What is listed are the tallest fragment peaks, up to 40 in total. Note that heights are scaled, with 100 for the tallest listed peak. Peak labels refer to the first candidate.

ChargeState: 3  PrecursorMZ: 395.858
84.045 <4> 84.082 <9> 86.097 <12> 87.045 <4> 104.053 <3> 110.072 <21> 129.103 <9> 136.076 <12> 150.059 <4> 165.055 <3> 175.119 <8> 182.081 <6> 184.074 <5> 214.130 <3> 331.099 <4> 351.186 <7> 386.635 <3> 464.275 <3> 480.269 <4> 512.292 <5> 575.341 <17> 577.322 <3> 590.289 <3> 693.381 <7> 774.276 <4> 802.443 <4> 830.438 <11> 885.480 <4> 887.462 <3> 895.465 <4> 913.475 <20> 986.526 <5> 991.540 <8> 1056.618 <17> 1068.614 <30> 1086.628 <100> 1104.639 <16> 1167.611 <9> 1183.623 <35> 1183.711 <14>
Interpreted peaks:
| m/z | ion |
|---|---|
| 84.045 | Imm-Q-NH3 |
| 86.097 | Imm-L/I |
| 104.053 | Imm-M |
| 110.072 | Imm-H |
| 136.076 | Imm-Y |
| 214.130 | b2 |
| 351.186 | b3 |
| 464.275 | b4 |
Peptide: GRHIQQYHM[+15.9949], probability 75% / GRHIQQYH[+15.9949]M, probability 10%
Protein match: Protein OS-9 (OS9, Q13438) | Taxon: Homo sapiens

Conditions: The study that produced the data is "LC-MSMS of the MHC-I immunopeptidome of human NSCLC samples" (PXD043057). Sampled organism(s): Homo sapiens. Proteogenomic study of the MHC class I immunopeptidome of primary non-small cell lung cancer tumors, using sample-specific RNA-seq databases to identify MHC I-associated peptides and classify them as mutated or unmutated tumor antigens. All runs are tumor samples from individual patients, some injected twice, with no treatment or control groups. Recorded for this sample: material: lung tumor tissue; clinical group: non-small cell lung carcinoma; extract: MHC class I immunoprecipitation (W6/32), eluted peptides. Protease: none. The instrument used was orbitrap.